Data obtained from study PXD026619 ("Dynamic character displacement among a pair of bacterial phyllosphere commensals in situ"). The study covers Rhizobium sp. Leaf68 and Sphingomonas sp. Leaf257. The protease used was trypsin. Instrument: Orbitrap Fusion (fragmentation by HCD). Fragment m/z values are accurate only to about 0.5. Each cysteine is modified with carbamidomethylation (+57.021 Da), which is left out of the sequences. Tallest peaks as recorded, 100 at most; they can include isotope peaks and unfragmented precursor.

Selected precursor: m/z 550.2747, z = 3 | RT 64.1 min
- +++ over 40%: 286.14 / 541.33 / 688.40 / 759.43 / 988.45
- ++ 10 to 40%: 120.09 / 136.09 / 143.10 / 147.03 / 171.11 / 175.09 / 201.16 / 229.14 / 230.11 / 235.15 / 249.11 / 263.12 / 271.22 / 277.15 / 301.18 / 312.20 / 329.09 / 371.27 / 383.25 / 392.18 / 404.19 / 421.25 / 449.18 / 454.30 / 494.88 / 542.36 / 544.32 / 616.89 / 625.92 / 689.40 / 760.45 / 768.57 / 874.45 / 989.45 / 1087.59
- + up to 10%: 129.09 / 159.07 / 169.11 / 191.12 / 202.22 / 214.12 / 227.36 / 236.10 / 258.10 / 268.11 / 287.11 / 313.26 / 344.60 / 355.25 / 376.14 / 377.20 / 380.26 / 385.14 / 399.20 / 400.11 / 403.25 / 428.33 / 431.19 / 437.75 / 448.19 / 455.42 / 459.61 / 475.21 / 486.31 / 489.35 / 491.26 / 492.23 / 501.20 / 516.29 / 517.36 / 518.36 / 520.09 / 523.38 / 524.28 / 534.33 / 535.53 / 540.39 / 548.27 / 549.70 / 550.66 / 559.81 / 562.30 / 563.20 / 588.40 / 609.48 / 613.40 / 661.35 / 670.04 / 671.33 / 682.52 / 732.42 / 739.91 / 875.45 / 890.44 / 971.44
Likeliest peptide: LGDLYVNDAFSAAHR [0.99]
PTMs: none | Calculated monoisotopic mass: 1647.8005 Da | Error: +1.1 ppm | Share of listed intensity explained: 67% | Measured neutral mass: 1647.802 Da
Peak identities:
  286.14 b3
  541.33 y5
  688.40 y6
  988.45 y9
  759.43 y7
  454.30 y4
  136.09 immonium Y
  120.09 immonium F
  383.25 y3
  625.92 y11 2+
  874.45 y8
  171.11 b2
  494.88 y9 2+
  371.27 a4 or y7-H2O 2+
  175.09 y1
  312.20 y2
  768.57 y14 2+
  1087.59 y10
  689.40 y6 13C
  989.45 y9 13C
  542.36 y5 13C
  143.10 a2
  760.45 y7 13C
  271.22 y5 2+
  616.89 y11-H2O 2+
  399.20 b4
  534.33 a5
  682.52 y12 2+
  875.45 y8 13C
  739.91 y13 2+
  562.30 b5
  971.44 y9-NH3
  437.75 y8 2+
  661.35 b6
  380.26 y7 2+
  258.10 a3
  523.38 y5-H2O
  890.44 b8
  455.42 y4 13C
  671.33 y6-NH3
  268.11 b3-H2O